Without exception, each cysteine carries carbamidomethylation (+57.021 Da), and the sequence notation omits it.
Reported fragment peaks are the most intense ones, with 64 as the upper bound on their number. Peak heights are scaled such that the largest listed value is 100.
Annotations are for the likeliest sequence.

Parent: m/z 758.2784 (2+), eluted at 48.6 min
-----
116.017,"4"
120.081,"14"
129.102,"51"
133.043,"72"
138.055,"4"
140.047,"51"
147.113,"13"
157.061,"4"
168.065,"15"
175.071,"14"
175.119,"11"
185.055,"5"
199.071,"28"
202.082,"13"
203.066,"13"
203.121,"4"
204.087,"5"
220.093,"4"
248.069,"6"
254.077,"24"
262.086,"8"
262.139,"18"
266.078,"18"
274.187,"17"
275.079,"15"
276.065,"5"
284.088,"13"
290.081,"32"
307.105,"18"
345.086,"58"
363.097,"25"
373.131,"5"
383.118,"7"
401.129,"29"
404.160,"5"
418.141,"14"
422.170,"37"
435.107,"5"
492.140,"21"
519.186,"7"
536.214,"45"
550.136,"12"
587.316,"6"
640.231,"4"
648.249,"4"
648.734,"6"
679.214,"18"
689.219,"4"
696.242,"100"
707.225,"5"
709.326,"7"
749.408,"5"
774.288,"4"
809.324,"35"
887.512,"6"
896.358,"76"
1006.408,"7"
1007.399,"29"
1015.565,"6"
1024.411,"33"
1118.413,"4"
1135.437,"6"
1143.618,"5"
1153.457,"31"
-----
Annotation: {"y1 +K": 147.113, "y2 +D": 262.139, "y3 +C": 422.170, "y4 +N": 536.214, "y5 +C": 696.242, "y6 +I": 809.324, "y7 +S": 896.358, "y8 +Q": 1024.411, "y9 +E": 1153.457, "b2 +DS": 203.066, "b3 +C": 363.097, "b4 +E": 492.140, "b6 +QS": 707.225, "y1-H2O": 129.102, "y3-H2O": 404.160, "y4-NH3": 519.186, "y5-NH3": 679.214, "y8-H2O": 1006.408, "y8-NH3": 1007.399, "y9-H2O": 1135.437, "y10-H2O(2+)": 648.249, "y10-NH3(2+)": 648.734, "b2-H2O": 185.055, "b3-H2O": 345.086, "b6-H2O": 689.219, "a2": 175.071, "internal-SC": 248.069, "internal-CE-CO": 262.086, "internal-CN": 275.079, "internal-CD": 276.065, "internal-CE": 290.081, "internal-CEQ": 418.141, "internal-CNC": 435.107, "internal-CNCD": 550.136, "immonium C(cam)": 133.043}
Possible sequences:
1. DSCEQSICNCDK	high, 99%
Precursor mass error: -0.9 ppm
Explained intensity: 71%
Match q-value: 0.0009
Measured neutral mass: 1514.542 Da
Specificity: one end was not made by the enzyme

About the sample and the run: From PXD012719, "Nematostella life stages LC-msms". Derived from Nematostella vectensis. Cleaved with trypsin. Mass spectrometer Q Exactive, fragmentation HCD.